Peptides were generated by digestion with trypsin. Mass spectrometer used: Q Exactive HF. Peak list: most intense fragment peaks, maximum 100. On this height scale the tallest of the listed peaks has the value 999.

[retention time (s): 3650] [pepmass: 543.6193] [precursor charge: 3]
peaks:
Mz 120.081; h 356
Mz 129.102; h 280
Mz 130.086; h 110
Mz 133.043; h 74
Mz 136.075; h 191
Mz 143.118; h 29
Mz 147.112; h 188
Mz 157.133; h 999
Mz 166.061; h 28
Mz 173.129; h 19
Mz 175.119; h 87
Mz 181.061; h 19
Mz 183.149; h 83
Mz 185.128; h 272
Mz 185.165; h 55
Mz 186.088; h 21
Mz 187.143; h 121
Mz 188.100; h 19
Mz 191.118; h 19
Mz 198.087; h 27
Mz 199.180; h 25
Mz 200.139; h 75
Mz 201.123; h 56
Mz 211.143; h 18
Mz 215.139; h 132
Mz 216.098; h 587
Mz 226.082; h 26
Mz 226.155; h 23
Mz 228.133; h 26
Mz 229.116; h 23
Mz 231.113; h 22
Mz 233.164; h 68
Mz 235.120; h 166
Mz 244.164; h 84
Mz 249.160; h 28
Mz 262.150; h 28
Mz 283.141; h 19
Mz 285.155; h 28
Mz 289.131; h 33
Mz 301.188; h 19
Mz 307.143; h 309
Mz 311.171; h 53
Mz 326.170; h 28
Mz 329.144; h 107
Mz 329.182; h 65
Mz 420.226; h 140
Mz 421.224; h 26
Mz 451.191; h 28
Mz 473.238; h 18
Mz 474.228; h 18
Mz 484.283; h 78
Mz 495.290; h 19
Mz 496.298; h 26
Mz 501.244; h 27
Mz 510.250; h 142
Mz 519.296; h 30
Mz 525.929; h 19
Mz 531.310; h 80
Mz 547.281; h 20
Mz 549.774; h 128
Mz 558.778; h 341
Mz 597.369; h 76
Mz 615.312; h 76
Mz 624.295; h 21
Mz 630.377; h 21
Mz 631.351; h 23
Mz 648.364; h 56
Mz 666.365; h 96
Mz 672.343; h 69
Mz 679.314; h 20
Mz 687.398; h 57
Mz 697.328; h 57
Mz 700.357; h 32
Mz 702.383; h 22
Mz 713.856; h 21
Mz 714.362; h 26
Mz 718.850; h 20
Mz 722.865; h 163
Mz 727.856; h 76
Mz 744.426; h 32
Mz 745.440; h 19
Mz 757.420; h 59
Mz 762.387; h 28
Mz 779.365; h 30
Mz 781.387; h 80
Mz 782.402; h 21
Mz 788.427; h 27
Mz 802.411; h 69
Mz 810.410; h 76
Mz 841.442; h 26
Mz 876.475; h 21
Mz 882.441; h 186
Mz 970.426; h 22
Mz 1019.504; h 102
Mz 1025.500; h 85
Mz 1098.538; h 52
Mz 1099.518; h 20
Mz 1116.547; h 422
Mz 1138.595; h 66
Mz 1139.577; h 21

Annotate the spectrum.
  120.081 immonium F
  129.102 y1-H2O
  130.086 y1-NH3
  133.043 immonium C(cam)
  147.112 y1
  157.133 a2
  183.149 int(LP-CO)
  185.128 b2
  187.143 int(LT-CO)
  188.100 int(TN-CO)
  198.087 int(TN-H2O)
  200.139 int(NL-CO)
  211.143 int(LP)
  215.139 int(LT)
  216.098 int(TN)
  228.133 int(NL)
  235.120 int(PH)
  289.131 y2-H2O
  307.143 y2
  311.171 int(LTN-H2O)
  329.182 int(LTN)
  420.226 y3
  451.191 int(PHTD)
  473.238 b9-H2O 2+
  495.290 b5-H2O
  501.244 y8-H2O 2+
  510.250 y8 2+
  519.296 y4
  549.774 y9-H2O 2+
  558.778 y9 2+
  615.312 y10 2+
  666.365 y5
  672.343 y11 2+
  697.328 int(PHTDFV)
  713.856 y12-H2O 2+
  714.362 y12-H2O 2+ 13C
  722.865 y12 2+
  781.387 y6
  882.441 y7
  1019.504 y8
  1098.538 y9-H2O
  1099.518 y9-NH3
  1116.547 y9

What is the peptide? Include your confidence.
ALTNLPHTDFVLC[Carbamidomethyl]K
Confidence: 99%

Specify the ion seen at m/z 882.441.
The identity of the m/z 882.441 peak is y7: the last 7 residues (TDFVLCK), charge 1+.

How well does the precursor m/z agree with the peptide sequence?
That is an error of -1.9 ppm, since the calculated m/z is 543.6203.